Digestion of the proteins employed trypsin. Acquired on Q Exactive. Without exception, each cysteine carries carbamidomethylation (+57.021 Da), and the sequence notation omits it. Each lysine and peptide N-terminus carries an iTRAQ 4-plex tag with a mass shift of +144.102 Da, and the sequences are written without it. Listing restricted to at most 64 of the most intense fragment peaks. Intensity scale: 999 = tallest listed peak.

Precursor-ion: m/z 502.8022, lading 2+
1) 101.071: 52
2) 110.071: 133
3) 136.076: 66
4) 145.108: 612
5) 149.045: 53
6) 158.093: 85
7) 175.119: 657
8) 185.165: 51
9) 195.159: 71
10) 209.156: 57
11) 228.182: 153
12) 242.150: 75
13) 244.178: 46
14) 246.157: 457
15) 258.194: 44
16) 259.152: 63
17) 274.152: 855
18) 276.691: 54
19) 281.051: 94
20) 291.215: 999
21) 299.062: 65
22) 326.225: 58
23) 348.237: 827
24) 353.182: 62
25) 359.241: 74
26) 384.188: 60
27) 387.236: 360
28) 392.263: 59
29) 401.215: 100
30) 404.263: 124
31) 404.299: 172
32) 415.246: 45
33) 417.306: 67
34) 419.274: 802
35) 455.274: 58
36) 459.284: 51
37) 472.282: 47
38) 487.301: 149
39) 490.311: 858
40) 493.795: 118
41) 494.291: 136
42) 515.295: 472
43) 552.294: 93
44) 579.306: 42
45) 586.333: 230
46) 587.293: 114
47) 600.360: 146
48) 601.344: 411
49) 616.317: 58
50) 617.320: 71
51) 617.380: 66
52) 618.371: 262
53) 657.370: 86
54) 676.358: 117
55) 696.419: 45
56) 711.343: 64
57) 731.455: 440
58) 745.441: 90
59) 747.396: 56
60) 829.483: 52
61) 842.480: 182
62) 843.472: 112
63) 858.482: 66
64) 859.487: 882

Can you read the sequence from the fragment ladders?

With a charge of 2+, the precursor at m/z 502.8022 amounts to 1003.590 Da as a neutral molecule.

y ions: C-terminus first, starting mass water plus a proton (19.018):
y1 291.215: +272.197 = K(+144.10)
y2 348.237: +57.022 = G
y3 419.274: +71.037 = A
y4 490.311: +71.037 = A
y5 618.371: +128.060 = Q
y6 731.455: +113.084 = L/I
Subtracting the last y ion from MH+: 273.14 = E with the terminal +144.10

Beginning at a proton (1.007), read the b ions from the N-terminus:
b1 274.152: +273.145 = E with the terminal +144.10
b2 387.236: +113.084 = L/I
b3 515.295: +128.059 = Q
b4 586.333: +71.038 = A
b5 657.370: +71.037 = A
The gap from the last b ion to the whole peptide (MH+, less water) is 329.22, which corresponds to a gap that may be G + K(+144.10) (this step gives no order)

Assigned peptide ELQAAGK, theoretical mass 1003.591 Da. The ladders do not distinguish L from I.

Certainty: 0.99
Fragment annotation: 101.071: Imm-Q | 145.108: intact tag | 242.150: int. LQ | 246.157: a1 | 274.152: b1 | 291.215: y1 | 348.237: y2 | 359.241: a2 | 387.236: b2 | 419.274: y3 | 487.301: a3 | 490.311: y4 | 493.795: precursor-18(2+) | 494.291: precursor-17(2+) | 515.295: b3 | 586.333: b4 | 601.344: y5-17 | 618.371: y5 | 657.370: b5 | 731.455: y6